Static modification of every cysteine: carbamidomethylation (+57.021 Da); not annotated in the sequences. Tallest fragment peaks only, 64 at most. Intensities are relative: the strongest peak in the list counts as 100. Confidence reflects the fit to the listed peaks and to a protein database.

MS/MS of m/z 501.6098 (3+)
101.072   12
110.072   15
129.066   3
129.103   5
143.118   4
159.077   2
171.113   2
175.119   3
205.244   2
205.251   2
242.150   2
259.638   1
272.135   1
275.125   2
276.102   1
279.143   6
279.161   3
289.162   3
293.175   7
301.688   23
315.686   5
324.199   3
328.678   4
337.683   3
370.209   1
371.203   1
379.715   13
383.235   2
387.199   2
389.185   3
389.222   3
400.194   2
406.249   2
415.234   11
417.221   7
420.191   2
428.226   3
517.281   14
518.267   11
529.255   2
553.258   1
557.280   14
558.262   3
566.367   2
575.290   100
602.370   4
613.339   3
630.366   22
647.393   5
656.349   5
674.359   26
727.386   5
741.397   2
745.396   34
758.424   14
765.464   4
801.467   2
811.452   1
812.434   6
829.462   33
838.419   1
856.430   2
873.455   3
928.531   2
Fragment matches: y(1) = 175.119; y(2) = 289.162; y(3) = 417.221; y(4) = 518.267; y(4)++ = 259.638; y(5) = 575.290; y(6) = 674.359; y(6)++ = 337.683; y(7) = 745.396; y(8) = 873.455; b(3) = 389.222; b(4) = 517.281; b(5) = 630.366; b(5)++ = 315.686; b(6) = 758.424; b(6)++ = 379.715; b(7) = 829.462; b(7)++ = 415.234; b(8) = 928.531; y(2)-NH3 = 272.135; y(3)-NH3 = 400.194; y(5)-H2O = 557.280; y(5)-NH3 = 558.262; y(5)-H2O++ = 279.143; y(6)-H2O = 656.349; y(6)-H2O++ = 328.678; y(7)-H2O = 727.386; y(8)-NH3 = 856.430; y(8)-H2O++ = 428.226; b(5)-CH4SO = 566.367; b(5)-NH3 = 613.339; b(6)-NH3 = 741.397; b(6)-NH3++ = 371.203; b(7)-CH4SO = 765.464; b(7)-H2O = 811.452; b(7)-NH3 = 812.434; a(5) = 602.370; a(7) = 801.467; AV-CO internal = 143.118; GT internal = 159.077; AV internal = 171.113; QI internal = 242.150; M[+15.9949]Q internal = 276.102; QIQ internal = 370.209; LM[+15.9949]Q internal = 389.185; immonium Q = 101.072
Peptide: KLM[+15.9949]QIQAVGTQNR (0.99)
Elemental formula: C62H111N21O20S
Monoisotopic mass: 1501.8035 Da
From protein: BEN domain-containing protein 7 (BEND7, Q8N7W2)
Position in protein: 184-196
Taxon: Homo sapiens
Residues the ladder does not order: K1-M3

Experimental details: The biological material was derived from Homo sapiens. Recorded for this sample: strain: U2OS; material: cells; method: Q Exactive HF; fraction: F6. Digestion of the proteins employed trypsin. Fragmentation mode: HCD.